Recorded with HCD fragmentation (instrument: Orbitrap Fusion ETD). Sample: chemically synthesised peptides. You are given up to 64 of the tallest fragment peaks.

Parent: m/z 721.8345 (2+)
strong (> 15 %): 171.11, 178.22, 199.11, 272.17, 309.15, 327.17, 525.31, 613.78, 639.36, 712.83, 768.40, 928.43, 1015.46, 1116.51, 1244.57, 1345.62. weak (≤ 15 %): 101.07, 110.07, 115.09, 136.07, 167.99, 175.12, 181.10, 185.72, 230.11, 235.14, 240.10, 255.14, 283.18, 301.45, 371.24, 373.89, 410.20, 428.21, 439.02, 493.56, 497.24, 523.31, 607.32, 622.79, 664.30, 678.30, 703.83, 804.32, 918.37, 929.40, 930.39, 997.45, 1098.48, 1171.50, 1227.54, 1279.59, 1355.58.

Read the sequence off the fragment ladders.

Precursor m/z = 721.8345, charge = 2+, neutral mass = 1441.654 Da.

y ladder as read from the C-terminus, with water plus a proton (19.018) as the base:
y1 175.12: +156.10 = R
y2 272.17: +97.05 = P
y3 371.24: +99.07 = V
y5 525.31: +154.07 = tentatively G + P, order unknown
y6 639.36: +114.05 = N
y7 768.40: +129.04 = E
y8 928.43: +160.03 = C(+57.02)
y9 1015.46: +87.03 = S
y10 1116.51: +101.05 = T
y11 1244.57: +128.06 = Q
y12 1345.62: +101.05 = T
From the last y ion up to MH+: 97.04 = P

Stepping through the b ions from the N-terminus, beginning from a proton (1.007):
b2 199.11: +198.10 = tentatively P + T, order unknown
b3 327.17: +128.06 = Q
b4 428.21: +101.04 = T
b 804.32: +376.11 = a stretch of undetermined residues
b 918.37: +114.05 = N
b 1171.50: +253.13 = a stretch of undetermined residues
MH+ less water exceeds the last b ion by 253.15, corresponding to tentatively P + R, order unknown

That gives PTQTSC[Carbamidomethyl]EN<154.07>VPR; these steps do not settle the rest.

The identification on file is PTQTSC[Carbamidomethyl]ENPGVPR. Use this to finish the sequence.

PG accounts for the 154.07 gap (calc. 154.074).
The peptide's calculated mass is 1441.662 Da.

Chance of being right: 90%
Fragment ions: y1 = 175.12; y2 = 272.17; y3 = 371.24; y5 = 525.31; y6 = 639.36; y7 = 768.40; y8 = 928.43; y9 = 1015.46; y10 = 1116.51; y11 = 1244.57; y11^2 = 622.79; y12 = 1345.62; b2 = 199.11; b3 = 327.17; b4 = 428.21; b7 = 804.32; b8 = 918.37; b11 = 1171.50; y2-17 = 255.14; y9-18 = 997.45; y10-18 = 1098.48; y11-17 = 1227.54; y11-18^2 = 613.78; y12-18^2 = 664.30; b2-18 = 181.10; b3-18 = 309.15; b4-18 = 410.20; b5-18 = 497.24; a2 = 171.11; prec-18^2 = 712.83; int. TQ = 230.11; Imm-Q = 101.07